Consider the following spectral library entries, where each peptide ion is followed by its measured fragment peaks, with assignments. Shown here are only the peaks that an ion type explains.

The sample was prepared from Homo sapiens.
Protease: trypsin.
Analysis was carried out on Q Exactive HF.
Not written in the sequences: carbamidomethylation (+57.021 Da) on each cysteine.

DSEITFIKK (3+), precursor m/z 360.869
84.045	13	imm(E-H2O)
84.081	38	imm(K-NH3)
86.097	100	imm(L/I)
88.040	49	a1
102.055	11	imm(E)
120.081	52	imm(F)
129.102	66	y1-H2O
130.086	17	y1-NH3
147.113	31	y1
175.071	55	a2
187.145	20	int IT-CO
189.086	14	int SE-CO
197.129	25	int IT-H2O
199.071	6	int SE-H2O
203.066	16	b2
215.138	44	int IT
217.082	17	int SE
221.128	21	int TF-CO
242.186	19	int IK
249.122	15	int TF
257.197	5	y2-H2O
275.207	32	y2
314.094	5	b3-H2O
318.707	14	y5 2+
388.290	25	y3
430.767	19	y7-H2O 2+
535.360	30	y4
636.406	53	y5
Probability correct: 0.99